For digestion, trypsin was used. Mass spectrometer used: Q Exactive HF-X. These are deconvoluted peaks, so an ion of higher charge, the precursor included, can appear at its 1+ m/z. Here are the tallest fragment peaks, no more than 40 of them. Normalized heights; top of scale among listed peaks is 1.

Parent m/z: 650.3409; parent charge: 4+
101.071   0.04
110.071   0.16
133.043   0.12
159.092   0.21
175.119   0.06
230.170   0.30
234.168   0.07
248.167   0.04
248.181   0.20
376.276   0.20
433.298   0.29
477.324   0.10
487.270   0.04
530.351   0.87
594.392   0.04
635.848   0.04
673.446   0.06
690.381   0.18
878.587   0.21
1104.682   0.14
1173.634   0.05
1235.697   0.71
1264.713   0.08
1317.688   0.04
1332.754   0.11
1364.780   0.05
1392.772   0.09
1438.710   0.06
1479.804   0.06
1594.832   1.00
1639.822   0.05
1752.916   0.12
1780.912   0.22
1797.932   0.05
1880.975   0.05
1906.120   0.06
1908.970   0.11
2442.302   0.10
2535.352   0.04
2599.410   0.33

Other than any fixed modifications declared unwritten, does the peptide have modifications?
Yes, the peptide carries a TMT 6/10/11-plex tag on K2, a TMT 6/10/11-plex tag on K3, carbamidomethylation on C6, carbamidomethylation on C12 and a TMT 6/10/11-plex tag on K15.

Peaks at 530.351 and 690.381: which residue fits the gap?
The gap is 160.030, which matches cysteine (C) with carbamidomethylation, residue mass 160.031.

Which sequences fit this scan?
  YK(tmt)K(tmt)PEC(cam)QSDWQC(cam)PGK(tmt): 0.99

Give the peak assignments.
y1 (376.276) | y2 (433.298) | y3 (530.351) | y4 (690.381) | b3 (878.587) | b5 (1104.682) | b6 (1264.713) | b7 (1392.772) | b8 (1479.804) | b9 (1594.832) | b10 (1780.912) | b11 (1908.970) | a7 (1364.780) | a10 (1752.916) | a11 (1880.975) | immonium Q (101.071) | immonium C(cam) (133.043) | immonium W (159.092) | tag ion (230.170)

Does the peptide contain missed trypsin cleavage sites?
It contains 1, located after K2.